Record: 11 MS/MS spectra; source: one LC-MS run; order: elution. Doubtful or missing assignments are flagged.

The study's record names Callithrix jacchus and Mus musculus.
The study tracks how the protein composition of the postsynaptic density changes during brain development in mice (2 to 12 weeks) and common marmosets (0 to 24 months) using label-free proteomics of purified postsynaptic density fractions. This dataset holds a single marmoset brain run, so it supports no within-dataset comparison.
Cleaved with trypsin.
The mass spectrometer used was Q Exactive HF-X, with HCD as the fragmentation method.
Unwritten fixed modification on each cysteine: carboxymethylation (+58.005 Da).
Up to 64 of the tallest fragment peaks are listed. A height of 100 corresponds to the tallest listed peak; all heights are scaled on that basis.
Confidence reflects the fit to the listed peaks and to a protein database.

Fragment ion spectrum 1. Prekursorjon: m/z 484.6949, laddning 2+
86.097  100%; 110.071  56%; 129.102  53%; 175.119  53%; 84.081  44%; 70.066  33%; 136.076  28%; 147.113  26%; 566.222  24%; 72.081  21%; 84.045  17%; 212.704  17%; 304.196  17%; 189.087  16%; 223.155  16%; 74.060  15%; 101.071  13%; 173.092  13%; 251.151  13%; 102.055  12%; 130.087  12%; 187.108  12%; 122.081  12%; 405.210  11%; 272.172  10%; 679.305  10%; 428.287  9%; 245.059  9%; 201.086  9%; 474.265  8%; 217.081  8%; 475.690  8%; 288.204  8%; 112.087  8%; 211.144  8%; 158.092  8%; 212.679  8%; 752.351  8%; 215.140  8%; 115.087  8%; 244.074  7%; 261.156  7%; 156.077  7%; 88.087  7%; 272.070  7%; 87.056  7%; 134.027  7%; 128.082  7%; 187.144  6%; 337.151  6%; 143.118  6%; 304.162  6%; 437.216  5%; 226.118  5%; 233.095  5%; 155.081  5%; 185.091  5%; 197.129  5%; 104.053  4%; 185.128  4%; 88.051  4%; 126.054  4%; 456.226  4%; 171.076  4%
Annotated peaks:
imm L/I	86.097
y1	175.119
y4	566.222
imm E-H2O	84.045
imm T	74.060
a1	101.071
imm E	102.055
y3	405.210
y5	679.305
precursor-H2O 2+	475.690
imm R-NH3	112.087
y1-NH3	158.092
b2-H2O	272.070
y2	304.162
Proposed peptide: QCICTER - secure, 98%
Modifications: only the fixed ones
Calculated monoisotopic mass: 967.3739 Da
Protein's organism: Callithrix jacchus
Precursor neutral mass: 967.375 Da

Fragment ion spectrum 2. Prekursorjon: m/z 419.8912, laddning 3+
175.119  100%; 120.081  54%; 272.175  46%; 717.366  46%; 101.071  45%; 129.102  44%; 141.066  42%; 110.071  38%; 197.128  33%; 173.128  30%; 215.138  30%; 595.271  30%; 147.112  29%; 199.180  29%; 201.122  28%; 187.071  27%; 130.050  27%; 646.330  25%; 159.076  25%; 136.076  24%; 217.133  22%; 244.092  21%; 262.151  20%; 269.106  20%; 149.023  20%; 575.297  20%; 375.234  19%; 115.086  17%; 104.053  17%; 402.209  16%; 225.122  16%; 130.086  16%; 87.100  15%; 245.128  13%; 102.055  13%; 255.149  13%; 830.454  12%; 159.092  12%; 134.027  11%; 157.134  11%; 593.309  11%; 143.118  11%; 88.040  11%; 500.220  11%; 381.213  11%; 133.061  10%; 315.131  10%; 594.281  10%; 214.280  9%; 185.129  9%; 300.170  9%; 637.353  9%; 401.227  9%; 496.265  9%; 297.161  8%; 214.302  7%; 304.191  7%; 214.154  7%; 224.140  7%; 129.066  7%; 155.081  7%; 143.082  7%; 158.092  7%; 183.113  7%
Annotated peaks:
y7	717.366
imm Q	101.071
y1-H2O	129.102
imm H	110.071
y1	147.112
y2-NH3	201.122
b2	187.071
y6	646.330
a2	159.076
imm Y	136.076
y5	575.297
y1-NH3	130.086
y8	830.454
imm D	88.040
y3	381.213
b3	315.131
Proposed peptide: ADQLIAAGHYAK - secure, 99%
Modifications: none
Calculated monoisotopic mass: 1256.6513 Da
Protein's organism: Callithrix jacchus
Precursor neutral mass: 1256.652 Da

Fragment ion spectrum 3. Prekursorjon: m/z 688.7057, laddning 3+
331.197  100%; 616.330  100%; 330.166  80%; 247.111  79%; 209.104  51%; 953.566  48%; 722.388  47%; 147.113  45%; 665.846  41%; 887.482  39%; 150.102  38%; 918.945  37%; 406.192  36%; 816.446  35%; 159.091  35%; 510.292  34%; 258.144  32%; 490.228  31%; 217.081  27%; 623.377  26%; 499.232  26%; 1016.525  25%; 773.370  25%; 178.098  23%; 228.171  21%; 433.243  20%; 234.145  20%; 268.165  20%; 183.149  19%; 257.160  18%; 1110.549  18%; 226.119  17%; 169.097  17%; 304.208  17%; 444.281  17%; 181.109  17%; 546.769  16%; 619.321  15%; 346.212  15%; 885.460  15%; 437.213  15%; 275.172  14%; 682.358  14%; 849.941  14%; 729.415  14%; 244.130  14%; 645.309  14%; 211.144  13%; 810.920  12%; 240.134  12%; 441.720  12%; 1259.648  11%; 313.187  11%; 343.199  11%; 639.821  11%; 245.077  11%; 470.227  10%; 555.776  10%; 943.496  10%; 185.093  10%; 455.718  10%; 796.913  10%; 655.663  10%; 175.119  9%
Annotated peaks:
y3	331.197
b2	209.104
y9	953.566
y1	147.113
PAVLE internal	510.292
b9-H2O 2+	490.228
PAVLEI internal	623.377
b9 2+	499.232
b7	773.370
y2	234.145
PAV internal	268.165
b10	1110.549
y4	444.281
a2	181.109
b10-H2O 2+	546.769
b4	437.213
b6	645.309
y3-H2O	313.187
b12 2+	639.821
b10 2+	555.776
b8 2+	455.718
Proposed peptide: HALDAHQHSIPAVLEIPSK selected as M+1 - secure, 99%
Modifications: none
Calculated monoisotopic mass: 2062.0960 Da
Protein's organism: Callithrix jacchus
Precursor neutral mass: 2063.095 Da (M+1 peak)

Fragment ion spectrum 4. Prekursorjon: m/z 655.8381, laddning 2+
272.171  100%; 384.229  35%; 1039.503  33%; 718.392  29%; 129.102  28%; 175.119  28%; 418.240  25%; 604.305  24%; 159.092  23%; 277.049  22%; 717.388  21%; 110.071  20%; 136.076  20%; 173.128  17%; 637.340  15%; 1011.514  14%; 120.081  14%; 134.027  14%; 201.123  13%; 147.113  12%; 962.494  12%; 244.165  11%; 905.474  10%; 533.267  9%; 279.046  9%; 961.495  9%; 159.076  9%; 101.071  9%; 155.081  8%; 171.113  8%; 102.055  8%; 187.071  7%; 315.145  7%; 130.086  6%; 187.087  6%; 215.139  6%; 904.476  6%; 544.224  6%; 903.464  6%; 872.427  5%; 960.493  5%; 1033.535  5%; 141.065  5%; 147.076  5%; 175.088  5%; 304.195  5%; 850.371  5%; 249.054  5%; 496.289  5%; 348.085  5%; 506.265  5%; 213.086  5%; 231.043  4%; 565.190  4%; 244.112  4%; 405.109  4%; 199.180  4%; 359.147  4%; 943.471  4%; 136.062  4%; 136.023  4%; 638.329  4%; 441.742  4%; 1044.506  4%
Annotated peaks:
y2	272.171
y6 2+	384.229
b9	1039.503
y1	175.119
y5-NH3	637.340
y8	1011.514
b2	171.113
imm E	102.055
b5	544.224
IPRE internal	496.289
y8 2+	506.265
y7 2+	441.742
Proposed peptide: LGEEDIPREPR - secure, 99%
Modifications: none
Calculated monoisotopic mass: 1309.6626 Da
Precursor neutral mass: 1309.662 Da

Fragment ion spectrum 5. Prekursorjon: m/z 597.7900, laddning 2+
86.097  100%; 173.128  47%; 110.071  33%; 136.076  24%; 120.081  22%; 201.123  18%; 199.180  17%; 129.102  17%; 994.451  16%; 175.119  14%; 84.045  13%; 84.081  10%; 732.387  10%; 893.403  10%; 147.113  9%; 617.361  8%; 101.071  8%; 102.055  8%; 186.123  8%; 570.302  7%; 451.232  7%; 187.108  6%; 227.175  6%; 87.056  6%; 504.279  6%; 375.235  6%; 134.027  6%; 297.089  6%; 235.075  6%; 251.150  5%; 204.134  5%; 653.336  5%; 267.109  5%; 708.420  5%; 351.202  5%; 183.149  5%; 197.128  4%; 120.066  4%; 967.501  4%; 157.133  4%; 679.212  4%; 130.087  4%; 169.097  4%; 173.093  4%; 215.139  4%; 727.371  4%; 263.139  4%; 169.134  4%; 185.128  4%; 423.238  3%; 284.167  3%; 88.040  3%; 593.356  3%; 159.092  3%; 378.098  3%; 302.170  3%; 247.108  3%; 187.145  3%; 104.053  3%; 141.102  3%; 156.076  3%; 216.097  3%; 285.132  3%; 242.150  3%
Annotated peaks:
imm L/I	86.097
a2	173.128
b2	201.123
y8	994.451
y1	175.119
imm E-H2O	84.045
y6	732.387
y7	893.403
y5	617.361
imm E	102.055
y4	504.279
y3	375.235
LT-H2O internal	197.128
LT internal	215.139
imm D	88.040
TCD internal	378.098
b3	302.170
LT-CO internal	187.145
Proposed peptide: SLTCDLESLR - secure, 99%
Modifications: only the fixed ones
Calculated monoisotopic mass: 1193.5598 Da
Protein's organism: Callithrix jacchus
Precursor neutral mass: 1193.565 Da

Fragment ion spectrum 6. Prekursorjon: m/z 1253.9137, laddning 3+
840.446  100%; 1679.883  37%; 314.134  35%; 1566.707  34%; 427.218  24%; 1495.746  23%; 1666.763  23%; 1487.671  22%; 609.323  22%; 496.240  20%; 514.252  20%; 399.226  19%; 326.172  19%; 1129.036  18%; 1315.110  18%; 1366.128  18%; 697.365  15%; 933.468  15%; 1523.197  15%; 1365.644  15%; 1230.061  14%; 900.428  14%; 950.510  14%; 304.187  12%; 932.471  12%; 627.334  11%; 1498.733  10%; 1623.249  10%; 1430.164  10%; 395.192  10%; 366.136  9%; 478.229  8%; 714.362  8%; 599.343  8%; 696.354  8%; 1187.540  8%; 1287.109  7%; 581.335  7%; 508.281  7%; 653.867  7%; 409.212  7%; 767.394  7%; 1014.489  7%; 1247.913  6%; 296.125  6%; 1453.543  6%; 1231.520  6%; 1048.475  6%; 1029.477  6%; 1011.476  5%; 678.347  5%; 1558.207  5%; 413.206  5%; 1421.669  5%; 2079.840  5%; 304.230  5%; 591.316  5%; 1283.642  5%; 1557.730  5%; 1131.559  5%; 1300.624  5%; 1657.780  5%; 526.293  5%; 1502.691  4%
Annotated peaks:
y16 2+	840.446
y16	1679.883
b3	314.134
y30 2+	1566.707
b4	427.218
y32 2+	1666.763
y28 2+	1487.671
b6-H2O	609.323
b5-H2O	496.240
b5	514.252
a4	399.226
PDL internal	326.172
y21 2+	1129.036
y25 2+	1315.110
y7	697.365
y18 2+	933.468
y29 2+	1523.197
y26 2+	1365.644
y23 2+	1230.061
b9	900.428
y10	950.510
b6	627.334
y31 2+	1623.249
y27 2+	1430.164
b7	714.362
a6	599.343
b7-H2O	696.354
b12	1187.540
y13 2+	653.867
b4-H2O	409.212
b8-H2O	767.394
precursor-NH3 3+	1247.913
b3-H2O	296.125
b10	1029.477
b10-H2O	1011.476
y30-NH3 2+	1558.207
PDLS internal	413.206
b20	2079.840
b13	1300.624
y32-H2O 2+	1657.780
b15	1502.691
Proposed peptide: TPDLSLSADETGLSDTECADPFEVTRPGVPGPAEAR selected as M+1 - favoured, 80%; else PTDLSLSADETGLSDTECADPFEVTRPGVPGPAEAR selected as M+1 - outside chance, 5%
Precursor neutral mass: 3758.719 Da (M+1 peak)

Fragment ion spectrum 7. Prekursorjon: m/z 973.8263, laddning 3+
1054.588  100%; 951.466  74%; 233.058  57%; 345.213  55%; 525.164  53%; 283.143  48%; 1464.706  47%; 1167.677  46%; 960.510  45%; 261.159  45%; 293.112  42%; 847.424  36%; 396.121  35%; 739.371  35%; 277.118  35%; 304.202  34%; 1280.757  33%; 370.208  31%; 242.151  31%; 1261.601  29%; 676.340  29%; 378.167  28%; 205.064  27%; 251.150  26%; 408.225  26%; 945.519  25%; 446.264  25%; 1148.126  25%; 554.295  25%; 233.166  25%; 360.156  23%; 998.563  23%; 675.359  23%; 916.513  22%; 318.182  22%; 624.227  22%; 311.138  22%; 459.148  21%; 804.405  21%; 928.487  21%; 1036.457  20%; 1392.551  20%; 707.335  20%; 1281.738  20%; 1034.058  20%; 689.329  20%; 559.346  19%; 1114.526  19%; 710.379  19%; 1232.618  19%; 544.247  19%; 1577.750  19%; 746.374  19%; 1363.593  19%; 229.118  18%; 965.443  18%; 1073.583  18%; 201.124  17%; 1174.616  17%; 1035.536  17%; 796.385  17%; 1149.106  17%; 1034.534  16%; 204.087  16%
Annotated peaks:
y10	1054.588
b2	233.058
y3	345.213
b4	525.164
y11	1167.677
b3	396.121
y12	1280.757
a2	205.064
y4	446.264
y21 2+	1148.126
b5	624.227
y5	559.346
Proposed peptide: CAYEVTQAN[Deamidated]GKWEVLIGSTHILTPTK selected as M+1 - probable, 85%; else CAYEVTQ[Deamidated]ANGKWEVLIGSTHILTPTK selected as M+1 - outside chance, 5%
Modifications: deamidation on N9
Calculated monoisotopic mass: 2917.4532 Da
Protein's organism: Callithrix jacchus
Precursor neutral mass: 2918.457 Da (M+1 peak)

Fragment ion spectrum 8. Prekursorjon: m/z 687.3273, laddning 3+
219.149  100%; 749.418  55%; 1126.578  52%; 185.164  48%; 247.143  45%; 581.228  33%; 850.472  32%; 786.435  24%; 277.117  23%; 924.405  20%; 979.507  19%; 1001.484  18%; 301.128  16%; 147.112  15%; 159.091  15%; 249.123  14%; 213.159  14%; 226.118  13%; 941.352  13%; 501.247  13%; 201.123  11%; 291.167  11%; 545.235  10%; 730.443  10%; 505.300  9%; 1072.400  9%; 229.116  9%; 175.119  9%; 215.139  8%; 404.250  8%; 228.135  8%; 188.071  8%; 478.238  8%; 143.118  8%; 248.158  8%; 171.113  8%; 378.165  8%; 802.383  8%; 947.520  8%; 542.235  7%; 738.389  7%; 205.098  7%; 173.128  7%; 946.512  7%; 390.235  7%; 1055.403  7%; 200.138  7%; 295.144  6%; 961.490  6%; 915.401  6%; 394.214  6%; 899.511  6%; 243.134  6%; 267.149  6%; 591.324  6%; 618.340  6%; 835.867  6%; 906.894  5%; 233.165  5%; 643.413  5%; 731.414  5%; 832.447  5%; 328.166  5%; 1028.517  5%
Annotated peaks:
a2	185.164
y8	786.435
y17 2+	924.405
y1	147.112
b2	213.159
y2	248.158
y4	390.235
y17-H2O 2+	915.401
y9	899.511
y6	618.340
Proposed peptide: LVSQDNFGFDLPAVEAATK + a calcium ion in place of two protons (+37.947 Da) (site open) - uncertain, 40%; else another sequence or form - uncertain, 60%
Precursor neutral mass: 2058.960 Da

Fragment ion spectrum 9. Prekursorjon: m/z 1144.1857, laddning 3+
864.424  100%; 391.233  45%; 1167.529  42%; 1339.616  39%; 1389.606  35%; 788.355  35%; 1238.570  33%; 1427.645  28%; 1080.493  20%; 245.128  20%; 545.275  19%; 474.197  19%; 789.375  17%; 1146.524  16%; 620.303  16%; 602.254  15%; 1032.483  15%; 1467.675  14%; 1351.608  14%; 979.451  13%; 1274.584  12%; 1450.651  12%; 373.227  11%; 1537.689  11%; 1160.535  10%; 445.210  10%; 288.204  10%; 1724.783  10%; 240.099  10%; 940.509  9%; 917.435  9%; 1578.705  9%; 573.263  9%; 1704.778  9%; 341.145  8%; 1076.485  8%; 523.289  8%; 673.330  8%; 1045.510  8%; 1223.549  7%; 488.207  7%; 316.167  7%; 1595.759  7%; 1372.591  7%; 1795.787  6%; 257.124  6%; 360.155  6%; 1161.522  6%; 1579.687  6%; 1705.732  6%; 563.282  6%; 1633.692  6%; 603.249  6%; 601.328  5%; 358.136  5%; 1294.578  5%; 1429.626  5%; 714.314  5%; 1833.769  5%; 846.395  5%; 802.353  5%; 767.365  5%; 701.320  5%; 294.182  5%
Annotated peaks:
y8	864.424
y3	391.233
y11	1167.529
y13	1339.616
b13	1389.606
b8	788.355
y12	1238.570
y10	1080.493
PF internal	245.128
y5-H2O	545.275
NDPF internal	474.197
y6	620.303
PFQND internal	602.254
b10	1032.483
y14	1467.675
y9	979.451
b12	1274.584
y14-NH3	1450.651
b11	1160.535
PFAE internal	445.210
y16	1724.783
y15-NH3	1578.705
PFAEQ internal	573.263
b16	1704.778
b4	341.145
b7	673.330
b5	488.207
PFA internal	316.167
b13-NH3	1372.591
QQ internal	257.124
DPF internal	360.155
y5	563.282
QND internal	358.136
y7	767.365
y2	294.182
Proposed peptide: GADPFKGDPFQNDPFAEQQTASTDPFGGDPFK selected as M+2 - secure, 99%
Modifications: none
Calculated monoisotopic mass: 3427.5269 Da
Protein's organism: Callithrix jacchus
Precursor neutral mass: 3429.535 Da (M+2 peak)

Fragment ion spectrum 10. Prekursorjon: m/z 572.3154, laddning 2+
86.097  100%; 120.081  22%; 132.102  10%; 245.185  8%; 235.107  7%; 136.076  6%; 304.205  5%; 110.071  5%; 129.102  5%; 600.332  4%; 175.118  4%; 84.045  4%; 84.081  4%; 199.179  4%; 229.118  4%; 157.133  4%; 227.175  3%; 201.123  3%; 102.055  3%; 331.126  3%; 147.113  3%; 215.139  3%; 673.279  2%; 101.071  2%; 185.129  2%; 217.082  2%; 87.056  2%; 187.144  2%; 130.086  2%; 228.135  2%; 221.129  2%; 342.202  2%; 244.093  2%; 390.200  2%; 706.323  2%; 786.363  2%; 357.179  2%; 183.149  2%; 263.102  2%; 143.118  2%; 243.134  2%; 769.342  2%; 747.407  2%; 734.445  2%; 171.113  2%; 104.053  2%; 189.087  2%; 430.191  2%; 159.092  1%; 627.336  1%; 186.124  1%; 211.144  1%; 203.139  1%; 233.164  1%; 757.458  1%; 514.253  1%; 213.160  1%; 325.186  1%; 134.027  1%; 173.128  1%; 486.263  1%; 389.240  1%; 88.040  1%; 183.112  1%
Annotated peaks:
imm L/I	86.097
y1	132.102
y2	245.185
imm E-H2O	84.045
DL internal	229.118
y2-H2O	227.175
DL-CO internal	201.123
imm E	102.055
b3	331.126
b6	673.279
imm Q	101.071
b2	217.082
imm N	87.056
VQ internal	228.135
DLL internal	342.202
EN internal	244.093
b7	786.363
QDL internal	357.179
b7-NH3	769.342
a2	189.087
b4	430.191
imm D	88.040
Proposed peptide: SENVQDLLLL - probable, 85%; else another sequence or form - outside chance, 15%
Modifications: none
Calculated monoisotopic mass: 1142.6183 Da
Precursor neutral mass: 1142.616 Da

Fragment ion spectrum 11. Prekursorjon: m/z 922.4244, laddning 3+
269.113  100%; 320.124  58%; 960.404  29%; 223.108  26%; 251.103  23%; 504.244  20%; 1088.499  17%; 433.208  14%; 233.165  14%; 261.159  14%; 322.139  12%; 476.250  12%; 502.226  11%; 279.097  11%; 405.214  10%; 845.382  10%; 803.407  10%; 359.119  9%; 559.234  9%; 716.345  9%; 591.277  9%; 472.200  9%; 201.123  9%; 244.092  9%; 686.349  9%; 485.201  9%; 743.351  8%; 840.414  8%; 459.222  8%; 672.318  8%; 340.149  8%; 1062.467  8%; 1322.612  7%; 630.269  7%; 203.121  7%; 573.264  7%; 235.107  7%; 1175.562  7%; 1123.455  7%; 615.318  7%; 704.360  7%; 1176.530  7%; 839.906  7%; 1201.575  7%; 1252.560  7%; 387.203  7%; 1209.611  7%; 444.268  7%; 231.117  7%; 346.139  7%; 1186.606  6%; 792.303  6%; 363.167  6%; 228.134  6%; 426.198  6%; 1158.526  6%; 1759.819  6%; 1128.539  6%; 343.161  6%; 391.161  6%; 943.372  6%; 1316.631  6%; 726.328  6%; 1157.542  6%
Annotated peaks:
y2	269.113
b3	320.124
y2-H2O	251.103
b5	504.244
b4	433.208
FL-CO internal	233.165
FL internal	261.159
y3-H2O	322.139
a5	476.250
DY internal	279.097
a4	405.214
END internal	359.119
b6	591.277
LEND internal	472.200
SL internal	201.123
EN internal	244.092
b7-H2O	686.349
y4-H2O	485.201
y3	340.149
b10	1062.467
b6-H2O	573.264
YA internal	235.107
b11	1175.562
b7	704.360
b11-NH3	1158.526
NDI internal	343.161
b11-H2O	1157.542
Proposed peptide: GDFLASLENDIKPAFGTNQEDYASY - probable, 90%
Modifications: none
Calculated monoisotopic mass: 2764.2504 Da
Precursor neutral mass: 2764.251 Da